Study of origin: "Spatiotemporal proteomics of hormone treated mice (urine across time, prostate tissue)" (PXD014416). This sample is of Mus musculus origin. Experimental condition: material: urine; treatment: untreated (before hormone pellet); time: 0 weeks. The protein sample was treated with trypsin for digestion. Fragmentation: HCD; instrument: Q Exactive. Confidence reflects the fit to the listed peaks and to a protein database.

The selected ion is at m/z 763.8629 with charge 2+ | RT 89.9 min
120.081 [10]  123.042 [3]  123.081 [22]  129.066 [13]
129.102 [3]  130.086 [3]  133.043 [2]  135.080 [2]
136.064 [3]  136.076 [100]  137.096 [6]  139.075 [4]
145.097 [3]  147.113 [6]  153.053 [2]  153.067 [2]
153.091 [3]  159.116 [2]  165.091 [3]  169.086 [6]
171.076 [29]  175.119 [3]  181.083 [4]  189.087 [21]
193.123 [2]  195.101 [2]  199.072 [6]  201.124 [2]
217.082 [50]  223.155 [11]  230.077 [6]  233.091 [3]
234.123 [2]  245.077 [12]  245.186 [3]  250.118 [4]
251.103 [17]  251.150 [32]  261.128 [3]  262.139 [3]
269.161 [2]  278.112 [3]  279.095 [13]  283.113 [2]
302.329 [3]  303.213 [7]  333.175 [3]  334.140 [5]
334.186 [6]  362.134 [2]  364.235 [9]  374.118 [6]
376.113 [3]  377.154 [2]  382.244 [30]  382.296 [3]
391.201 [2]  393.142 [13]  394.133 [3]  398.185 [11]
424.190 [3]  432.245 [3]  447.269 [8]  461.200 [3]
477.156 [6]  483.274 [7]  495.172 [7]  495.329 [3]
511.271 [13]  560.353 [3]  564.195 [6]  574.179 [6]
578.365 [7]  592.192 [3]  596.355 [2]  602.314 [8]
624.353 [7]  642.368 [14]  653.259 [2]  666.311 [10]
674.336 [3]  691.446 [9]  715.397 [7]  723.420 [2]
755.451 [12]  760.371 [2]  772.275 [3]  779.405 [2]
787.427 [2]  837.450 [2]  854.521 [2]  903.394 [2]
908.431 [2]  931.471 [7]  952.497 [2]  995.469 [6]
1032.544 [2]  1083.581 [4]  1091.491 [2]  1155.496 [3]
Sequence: TDYDNYIM(+15.99)IHLI, probability 99%
Monoisotopic mass: 1525.7123 Da
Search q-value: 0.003
Measured neutral mass: 1525.711 Da
Peak identities:
136.076,imm Y
189.087,a2
199.072,b2-H2O
217.082,b2
245.186,y2
362.134,b3-H2O
364.235,y3-H2O
382.244,y3
391.201,int NYI
393.142,int YDN
398.185,int M(+15.99)IH
424.190,int YIM(+15.99)
495.172,b4
495.329,y4
511.271,int IM(+15.99)IH
578.365,y5-CH4SO
592.192,b5-NH3
642.368,y5
691.446,y6-CH4SO
755.451,y6
772.275,b6
1083.581,y9-CH4SO